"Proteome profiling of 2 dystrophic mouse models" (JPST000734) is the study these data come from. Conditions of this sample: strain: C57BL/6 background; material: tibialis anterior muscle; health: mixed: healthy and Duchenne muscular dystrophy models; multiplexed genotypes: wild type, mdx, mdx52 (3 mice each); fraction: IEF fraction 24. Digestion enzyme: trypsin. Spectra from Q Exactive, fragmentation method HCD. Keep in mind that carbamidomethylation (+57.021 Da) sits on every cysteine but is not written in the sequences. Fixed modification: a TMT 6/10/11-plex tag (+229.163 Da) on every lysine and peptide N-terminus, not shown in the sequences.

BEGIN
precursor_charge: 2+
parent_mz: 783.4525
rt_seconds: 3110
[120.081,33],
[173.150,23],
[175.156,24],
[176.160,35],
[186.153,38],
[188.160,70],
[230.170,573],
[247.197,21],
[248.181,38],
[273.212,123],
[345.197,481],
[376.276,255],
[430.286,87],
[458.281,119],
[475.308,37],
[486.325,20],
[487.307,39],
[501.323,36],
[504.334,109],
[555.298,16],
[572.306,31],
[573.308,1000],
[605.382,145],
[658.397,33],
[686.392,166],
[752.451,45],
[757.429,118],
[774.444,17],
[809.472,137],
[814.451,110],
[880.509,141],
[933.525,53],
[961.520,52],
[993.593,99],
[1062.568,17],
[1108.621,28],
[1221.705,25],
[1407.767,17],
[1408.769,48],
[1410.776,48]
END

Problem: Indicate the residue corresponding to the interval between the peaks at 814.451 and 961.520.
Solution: It works out to 147.069, which fits phenylalanine (F) (residue mass 147.068).

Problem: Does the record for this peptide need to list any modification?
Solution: No reportable modification.

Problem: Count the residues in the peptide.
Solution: Number of residues: 10.

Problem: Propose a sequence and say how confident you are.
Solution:
#1 DLDIAGFTQK (prob. 99%)

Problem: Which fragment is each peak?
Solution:
- 573.308: b3
- 230.170: intact tag
- 345.197: b1
- 376.276: y1
- 686.392: b4
- 605.382: y3
- 880.509: y6
- 809.472: y5
- 458.281: b2
- 757.429: b5
- 814.451: b6
- 504.334: y2
- 993.593: y7
- 430.286: a2
- 933.525: a7
- 961.520: b7
- 752.451: y4
- 487.307: y2-NH3
- 120.081: imm F
- 658.397: a4
- 1108.621: y8
- 1221.705: y9
- 486.325: y2-H2O
- 1062.568: b8
- 774.444: precursor-H2O 2+
- 555.298: b3-H2O

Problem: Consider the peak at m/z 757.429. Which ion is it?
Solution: The ion b5 accounts for m/z 757.429: the first 5 residues (DLDIA), charge 1+.

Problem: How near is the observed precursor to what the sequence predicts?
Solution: Theoretical m/z = 783.4506, thus error = +2.4 ppm.

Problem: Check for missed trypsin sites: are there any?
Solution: Count: 0.

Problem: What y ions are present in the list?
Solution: y1, y2, y3, y4, y5, y6, y7, y8 and y9.